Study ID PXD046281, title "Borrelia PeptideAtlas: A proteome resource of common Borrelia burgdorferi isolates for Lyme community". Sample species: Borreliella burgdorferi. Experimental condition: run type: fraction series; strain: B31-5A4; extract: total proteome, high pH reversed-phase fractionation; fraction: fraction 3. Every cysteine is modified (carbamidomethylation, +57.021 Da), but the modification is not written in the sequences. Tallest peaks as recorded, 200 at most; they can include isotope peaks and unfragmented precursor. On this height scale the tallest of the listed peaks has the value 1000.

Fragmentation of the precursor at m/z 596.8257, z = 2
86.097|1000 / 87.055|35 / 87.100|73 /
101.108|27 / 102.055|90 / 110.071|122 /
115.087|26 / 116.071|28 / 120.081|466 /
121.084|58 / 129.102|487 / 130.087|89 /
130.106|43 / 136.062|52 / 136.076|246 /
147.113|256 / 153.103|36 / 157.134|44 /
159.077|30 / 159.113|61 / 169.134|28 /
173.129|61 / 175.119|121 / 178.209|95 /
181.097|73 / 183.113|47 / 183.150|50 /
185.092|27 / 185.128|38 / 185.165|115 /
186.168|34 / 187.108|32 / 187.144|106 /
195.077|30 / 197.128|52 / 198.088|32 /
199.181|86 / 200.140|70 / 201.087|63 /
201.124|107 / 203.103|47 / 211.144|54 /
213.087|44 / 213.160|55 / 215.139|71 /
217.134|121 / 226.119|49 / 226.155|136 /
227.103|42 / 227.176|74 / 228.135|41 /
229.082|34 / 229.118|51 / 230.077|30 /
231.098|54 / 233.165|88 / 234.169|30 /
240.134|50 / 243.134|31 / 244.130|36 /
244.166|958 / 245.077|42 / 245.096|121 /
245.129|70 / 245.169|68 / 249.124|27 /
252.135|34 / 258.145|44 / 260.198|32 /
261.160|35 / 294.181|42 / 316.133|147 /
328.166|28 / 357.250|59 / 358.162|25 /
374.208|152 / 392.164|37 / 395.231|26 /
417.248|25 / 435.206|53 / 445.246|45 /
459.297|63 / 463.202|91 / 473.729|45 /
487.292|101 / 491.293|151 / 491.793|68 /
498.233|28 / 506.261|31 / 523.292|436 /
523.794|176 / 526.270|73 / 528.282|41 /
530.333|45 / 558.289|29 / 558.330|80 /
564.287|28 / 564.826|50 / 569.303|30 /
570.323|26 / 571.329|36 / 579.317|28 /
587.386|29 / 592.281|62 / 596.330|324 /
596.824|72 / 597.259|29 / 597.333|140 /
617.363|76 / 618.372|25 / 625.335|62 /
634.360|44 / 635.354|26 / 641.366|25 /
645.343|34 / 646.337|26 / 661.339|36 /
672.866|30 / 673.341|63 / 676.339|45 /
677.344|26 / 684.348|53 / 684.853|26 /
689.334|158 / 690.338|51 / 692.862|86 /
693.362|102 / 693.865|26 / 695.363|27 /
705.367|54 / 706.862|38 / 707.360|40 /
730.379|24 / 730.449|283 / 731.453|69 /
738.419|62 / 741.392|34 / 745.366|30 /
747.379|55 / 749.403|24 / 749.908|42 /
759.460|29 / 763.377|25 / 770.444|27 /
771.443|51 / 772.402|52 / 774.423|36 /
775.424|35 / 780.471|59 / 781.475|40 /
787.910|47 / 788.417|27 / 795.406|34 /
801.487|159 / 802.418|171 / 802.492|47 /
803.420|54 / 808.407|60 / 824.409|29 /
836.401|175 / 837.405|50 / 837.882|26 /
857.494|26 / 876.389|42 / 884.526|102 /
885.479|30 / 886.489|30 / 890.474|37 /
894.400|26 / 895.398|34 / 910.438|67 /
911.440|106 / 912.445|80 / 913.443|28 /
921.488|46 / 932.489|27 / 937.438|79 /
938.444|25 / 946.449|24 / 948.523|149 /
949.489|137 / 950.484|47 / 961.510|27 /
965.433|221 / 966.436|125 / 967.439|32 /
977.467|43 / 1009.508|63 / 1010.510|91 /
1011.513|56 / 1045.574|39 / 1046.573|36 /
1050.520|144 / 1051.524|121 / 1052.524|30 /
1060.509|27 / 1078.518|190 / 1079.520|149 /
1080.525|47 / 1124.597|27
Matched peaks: {"147.113": "y1+", "244.166": "y2+", "357.250": "y3+", "730.449": "y6+", "801.487": "y7+", "948.523": "y8+", "1045.574": "y9+", "523.292": "y9++", "245.129": "b2+", "392.164": "b3+", "463.202": "b4+", "673.341": "b6+", "836.401": "b7+", "949.489": "b8+", "129.102": "y1-H2O+", "130.087": "y1-NH3+", "226.155": "y2-H2O+", "884.526": "y8-CH4SO+", "491.293": "y9-CH4SO++", "328.166": "b3-CH4SO+", "772.402": "b7-CH4SO+", "885.479": "b8-CH4SO+", "217.134": "a2+", "435.206": "a4+", "645.343": "a6+", "808.407": "a7+", "921.488": "a8+", "564.826": "precursor-CH4SO++", "596.824": "precursor++", "183.150": "int(PL-CO)", "211.144": "int(PL)", "245.096": "int(PM(+15.99))", "316.133": "int(PM(+15.99)A)", "374.208": "int(PLY)", "445.246": "int(APLY)", "487.292": "int(PLYI)", "526.270": "int(PM(+15.99)APL)", "689.334": "int(PM(+15.99)APLY)", "86.097": "imm(L/I)", "101.108": "imm(K)", "120.081": "imm(F)", "136.076": "imm(Y)", "87.100": "imm(L/I) M+1", "121.084": "imm(F) M+1", "130.106": "y1-H2O+ M+1", "491.793": "y9-CH4SO++ M+1", "523.794": "y9++ M+1", "646.337": "a6+ M+1", "690.338": "int(PM(+15.99)APLY) M+1", "731.453": "y6+ M+1", "802.492": "y7+ M+1", "837.405": "b7+ M+1", "886.489": "b8-CH4SO+ M+1", "950.484": "b8+ M+1", "1046.573": "y9+ M+1"}
Rank 1: FPM(+15.99)APLYIPK, 99%
Mods: oxidation on M3 | Molecular formula: C59H89N11O13S | Calculated mass: 1191.6362 Da | Error: +0.5 ppm | Share of listed intensity explained: 50% | Backbone bonds with an ion: 8 of 9 | Neutral mass: 1191.637 Da | Order not fixed by the main ion series: P5-L6